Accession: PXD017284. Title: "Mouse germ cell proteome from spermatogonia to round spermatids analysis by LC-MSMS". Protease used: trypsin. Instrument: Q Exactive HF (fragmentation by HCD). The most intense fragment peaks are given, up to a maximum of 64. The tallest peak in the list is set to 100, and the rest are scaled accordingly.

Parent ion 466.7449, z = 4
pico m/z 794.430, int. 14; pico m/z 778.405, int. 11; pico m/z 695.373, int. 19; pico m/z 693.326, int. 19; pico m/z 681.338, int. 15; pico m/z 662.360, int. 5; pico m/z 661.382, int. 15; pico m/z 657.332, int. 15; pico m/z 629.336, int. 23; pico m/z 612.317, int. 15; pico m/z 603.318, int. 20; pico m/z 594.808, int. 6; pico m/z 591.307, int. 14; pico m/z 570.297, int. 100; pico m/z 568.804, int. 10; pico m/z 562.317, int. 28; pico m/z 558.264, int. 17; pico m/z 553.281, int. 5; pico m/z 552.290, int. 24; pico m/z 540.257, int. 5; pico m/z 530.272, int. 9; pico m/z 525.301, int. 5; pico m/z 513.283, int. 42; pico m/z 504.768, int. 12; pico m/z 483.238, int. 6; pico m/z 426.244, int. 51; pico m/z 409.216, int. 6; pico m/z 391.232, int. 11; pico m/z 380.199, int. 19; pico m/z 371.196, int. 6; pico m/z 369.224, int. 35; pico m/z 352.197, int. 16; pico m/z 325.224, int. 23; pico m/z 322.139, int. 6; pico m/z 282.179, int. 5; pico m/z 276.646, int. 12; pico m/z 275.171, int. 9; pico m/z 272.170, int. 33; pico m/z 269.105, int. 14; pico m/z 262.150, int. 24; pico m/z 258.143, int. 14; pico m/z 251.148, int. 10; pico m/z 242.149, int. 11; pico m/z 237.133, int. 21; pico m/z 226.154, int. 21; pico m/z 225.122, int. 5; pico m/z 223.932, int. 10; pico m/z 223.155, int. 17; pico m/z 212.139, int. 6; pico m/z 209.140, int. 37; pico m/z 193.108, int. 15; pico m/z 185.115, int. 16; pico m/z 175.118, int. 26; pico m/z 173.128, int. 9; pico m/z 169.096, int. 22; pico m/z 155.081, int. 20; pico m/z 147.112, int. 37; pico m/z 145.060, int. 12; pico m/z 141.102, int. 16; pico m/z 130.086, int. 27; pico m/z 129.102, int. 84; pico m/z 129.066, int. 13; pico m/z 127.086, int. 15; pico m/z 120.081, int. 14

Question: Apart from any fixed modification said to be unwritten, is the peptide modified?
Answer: No, none.

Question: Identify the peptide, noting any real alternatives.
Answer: KPALDKGPGSGQSAGSGPPR 99%

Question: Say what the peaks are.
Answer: y1+ = 175.118; y3++ = 185.115; b2+ = 226.154; y2+ = 272.170; y6-H2O++ = 276.646; int(PAL) = 282.179; y3-NH3+ = 352.197; y3+ = 369.224; y4-NH3+ = 409.216; y4+ = 426.244; b5+ = 525.301; y6-H2O+ = 552.290; b12++ = 568.804; y6+ = 570.297; b13-H2O++ = 603.318; b13++ = 612.317